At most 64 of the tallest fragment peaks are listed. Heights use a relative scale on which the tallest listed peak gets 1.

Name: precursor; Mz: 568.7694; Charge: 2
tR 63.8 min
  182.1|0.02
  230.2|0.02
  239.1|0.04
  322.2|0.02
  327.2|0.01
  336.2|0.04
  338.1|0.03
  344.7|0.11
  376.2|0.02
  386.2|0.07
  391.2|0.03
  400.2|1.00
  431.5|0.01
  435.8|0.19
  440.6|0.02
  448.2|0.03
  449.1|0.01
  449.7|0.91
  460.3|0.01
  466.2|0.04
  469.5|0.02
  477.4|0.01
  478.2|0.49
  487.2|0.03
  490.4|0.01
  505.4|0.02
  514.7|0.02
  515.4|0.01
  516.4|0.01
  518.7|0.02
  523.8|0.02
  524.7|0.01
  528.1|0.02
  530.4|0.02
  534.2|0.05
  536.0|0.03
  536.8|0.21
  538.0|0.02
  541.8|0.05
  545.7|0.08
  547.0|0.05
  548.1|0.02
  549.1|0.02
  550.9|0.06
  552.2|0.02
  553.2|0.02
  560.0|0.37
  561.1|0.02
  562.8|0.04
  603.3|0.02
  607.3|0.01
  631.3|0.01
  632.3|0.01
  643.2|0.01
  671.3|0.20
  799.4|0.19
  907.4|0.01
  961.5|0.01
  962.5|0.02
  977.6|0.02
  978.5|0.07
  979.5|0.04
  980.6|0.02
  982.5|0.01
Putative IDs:
1. (tmt)-C(cam)GSHQVGY - 0.98
PTMs: a TMT 6/10/11-plex tag on the N-terminus and carbamidomethylation on C1
Formula: C45[13C]4H74N13[15N]O15S
Calculated mass: 1135.5283 Da
Mass error: -3.6 ppm
Intensity explained: 66%
From protein: Poly [ADP-ribose] polymerase (Parp3, A0A8I5ZLL0)
Residues: 424-431
Organism: Rattus norvegicus
Specificity: one end was not made by the enzyme
Order not fixed by the main ion series: C1-S3
Interpreted peaks: 239.1 y2, 338.1 y3, 400.2 b5^2+, 448.2 y4-18, 449.7 b6^2+, 466.2 y4, 478.2 b7^2+, 534.2 b3, 560.0 precursor-18^2+, 671.3 b4, 799.4 b5

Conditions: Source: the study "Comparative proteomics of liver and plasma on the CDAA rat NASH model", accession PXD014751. The material is from Rattus norvegicus. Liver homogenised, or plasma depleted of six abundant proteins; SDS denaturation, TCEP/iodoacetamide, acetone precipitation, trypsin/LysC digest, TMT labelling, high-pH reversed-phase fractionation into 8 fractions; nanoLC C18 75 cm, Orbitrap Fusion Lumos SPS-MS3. The sample: strain: Han Wistar (RjHan:WI); time: 12 weeks on diet; diet: CDAA and CSAA animals mixed in one TMT plex. Peptides were generated by digestion with trypsin. Acquisition details: instrument Orbitrap Fusion Lumos, fragmentation CID. Fragment masses are of low resolution, good to about 0.5 m/z.